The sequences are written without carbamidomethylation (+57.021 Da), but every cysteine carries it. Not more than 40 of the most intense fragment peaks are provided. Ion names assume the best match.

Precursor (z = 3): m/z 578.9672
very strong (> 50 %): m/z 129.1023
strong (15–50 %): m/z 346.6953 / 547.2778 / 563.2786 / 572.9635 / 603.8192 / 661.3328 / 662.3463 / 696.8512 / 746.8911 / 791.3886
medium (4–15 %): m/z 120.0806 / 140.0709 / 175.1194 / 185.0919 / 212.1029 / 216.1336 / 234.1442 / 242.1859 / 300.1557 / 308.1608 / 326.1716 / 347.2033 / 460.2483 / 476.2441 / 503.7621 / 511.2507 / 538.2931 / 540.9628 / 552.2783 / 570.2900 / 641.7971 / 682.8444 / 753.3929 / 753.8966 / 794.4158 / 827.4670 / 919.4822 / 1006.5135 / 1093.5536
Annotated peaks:
- y1, 175.1194
- b2-H2O, 212.1029
- internal SK, 216.1336
- internal IAD, 300.1557
- b3-NH3, 326.1716
- y3, 347.2033
- y8++, 460.2483
- y4, 476.2441
- y9++, 503.7621
- b5-H2O, 511.2507
- y10++, 547.2778
- y5, 563.2786
- parent-H2O+++, 572.9635
- y11++, 603.8192
- y12++, 661.3328
- y6, 662.3463
- y13++, 696.8512
- y14++, 753.3929
- y14++ isotope, 753.8966
- y7, 791.3886
- y8, 919.4822
- y9, 1006.5135
- y10, 1093.5536
ID: QTIADLSSKEVSEATR [confident]
Modifications: none
Elemental formula: C71H123N21O29
Explained intensity: 57%
Backbone bonds with an ion: 13 of 15
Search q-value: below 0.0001
Observed mass: 1733.880 Da
Residues the ladder does not order: Q1-T2, A14-T15

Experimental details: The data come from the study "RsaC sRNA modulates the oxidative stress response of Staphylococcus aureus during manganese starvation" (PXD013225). The sample derives from Staphylococcus aureus. Conditions of this sample: material: cytoplasmic proteins; method: label-free nanoLC-MS/MS. Digestion was done with trypsin.